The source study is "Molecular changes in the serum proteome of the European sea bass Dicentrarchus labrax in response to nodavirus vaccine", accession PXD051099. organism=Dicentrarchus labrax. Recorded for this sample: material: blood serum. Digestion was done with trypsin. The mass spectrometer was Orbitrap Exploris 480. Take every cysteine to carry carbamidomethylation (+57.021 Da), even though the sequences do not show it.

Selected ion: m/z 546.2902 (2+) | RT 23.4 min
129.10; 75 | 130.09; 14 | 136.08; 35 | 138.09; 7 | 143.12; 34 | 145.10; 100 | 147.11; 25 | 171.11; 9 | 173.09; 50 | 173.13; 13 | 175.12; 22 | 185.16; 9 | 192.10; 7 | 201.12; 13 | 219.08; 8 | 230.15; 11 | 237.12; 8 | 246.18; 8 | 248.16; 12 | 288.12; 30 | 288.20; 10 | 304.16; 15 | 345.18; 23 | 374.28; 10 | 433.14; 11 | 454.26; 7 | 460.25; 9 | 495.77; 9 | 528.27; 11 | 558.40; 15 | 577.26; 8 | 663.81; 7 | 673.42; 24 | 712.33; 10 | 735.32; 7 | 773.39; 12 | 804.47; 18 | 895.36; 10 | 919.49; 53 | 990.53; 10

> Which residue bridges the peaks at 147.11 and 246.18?
The step is 99.07; valine (V) has residue mass 99.07 and matches it.

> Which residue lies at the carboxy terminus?
Lysine [K].

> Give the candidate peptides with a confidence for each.
TADMDALKVK, probability 99%

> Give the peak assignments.
147.11 y1, 246.18 y2, 374.28 y3, 558.40 y5, 673.42 y6, 804.47 y7, 919.49 y8, 460.25 y8^2+, 990.53 y9, 495.77 y9^2+, 173.09 b2, 288.12 b3, 129.10 y1-18, 130.09 y1-17, 145.10 a2, 433.14 int(ADMD)

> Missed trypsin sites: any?
Count: 1. Location: after K8.

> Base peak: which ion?
m/z 145.10, ion a2, the first 2 residues (TA), charge 1+, minus CO.

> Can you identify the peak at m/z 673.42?
The peak at m/z 673.42 is assigned to y6, which represents the last 6 residues (DALKVK), charge 1+.